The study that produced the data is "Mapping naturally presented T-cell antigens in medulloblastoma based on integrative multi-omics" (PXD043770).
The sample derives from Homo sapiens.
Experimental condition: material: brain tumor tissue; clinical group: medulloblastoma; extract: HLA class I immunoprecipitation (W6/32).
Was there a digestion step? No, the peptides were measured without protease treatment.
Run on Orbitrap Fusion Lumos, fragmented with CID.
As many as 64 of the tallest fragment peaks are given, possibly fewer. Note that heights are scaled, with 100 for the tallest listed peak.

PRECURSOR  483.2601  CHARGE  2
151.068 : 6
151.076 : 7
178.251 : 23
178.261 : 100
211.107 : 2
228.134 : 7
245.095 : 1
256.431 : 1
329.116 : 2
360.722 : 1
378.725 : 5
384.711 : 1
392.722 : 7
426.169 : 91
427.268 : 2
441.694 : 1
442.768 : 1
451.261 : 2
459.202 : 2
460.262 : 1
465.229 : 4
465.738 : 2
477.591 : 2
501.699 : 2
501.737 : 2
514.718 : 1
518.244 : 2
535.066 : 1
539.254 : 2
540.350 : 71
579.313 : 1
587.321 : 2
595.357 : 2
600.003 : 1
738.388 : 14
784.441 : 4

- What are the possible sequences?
  #1 VQKAIPM(ox)Y: confident, 99%

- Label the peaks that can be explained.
  329.116: y2, 426.169: y3, 539.254: y4, 738.388: y6, 228.134: b2, 427.268: b4, 540.350: b5, 784.441: b7, 392.722: b7^2, 211.107: b2-NH3, 451.261: precursor-CH4SO^2, 245.095: int PM(ox)

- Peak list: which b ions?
  b2, b4, b5 and b7.

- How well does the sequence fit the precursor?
  m/z calculated: 483.2599. Resulting error: +0.5 ppm.

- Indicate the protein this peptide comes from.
  V-type proton ATPase subunit E 1 (ATP6V1E1, P36543), residues 148 to 155.